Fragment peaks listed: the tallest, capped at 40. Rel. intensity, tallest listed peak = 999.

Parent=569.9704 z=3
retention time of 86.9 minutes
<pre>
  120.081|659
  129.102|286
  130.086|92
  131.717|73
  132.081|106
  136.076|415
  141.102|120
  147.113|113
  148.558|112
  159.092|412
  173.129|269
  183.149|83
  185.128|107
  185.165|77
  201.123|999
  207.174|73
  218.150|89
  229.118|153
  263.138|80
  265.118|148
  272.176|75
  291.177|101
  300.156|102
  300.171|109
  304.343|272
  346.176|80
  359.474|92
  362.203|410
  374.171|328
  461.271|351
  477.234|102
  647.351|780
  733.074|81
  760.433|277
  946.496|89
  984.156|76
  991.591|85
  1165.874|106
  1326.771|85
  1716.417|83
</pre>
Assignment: EYVLADSGLIWVGSAK 0.90
Elemental formula: C79H122N18O24
Precursor error: +0.8 ppm
Intensity explained: 63%
Bonds covered: 6 of 15
Identified fragments: 147.113 (y(1)+) | 218.150 (y(2)+) | 362.203 (y(4)+) | 461.271 (y(5)+) | 647.351 (y(6)+) | 760.433 (y(7)+) | 129.102 (y(1)-H2O+) | 130.086 (y(1)-NH3+) | 201.123 (y(2)-NH3+) | 374.171 (b(3)-H2O+) | 265.118 (a(2)+) | 185.128 (int LA) | 263.138 (int YV) | 272.176 (int IW-CO) | 300.156 (int LAD) | 300.171 (int IW) | 136.076 (immonium Y) | 159.092 (immonium W)

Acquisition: The proteins underwent trypsin digestion. Instrument = Q Exactive.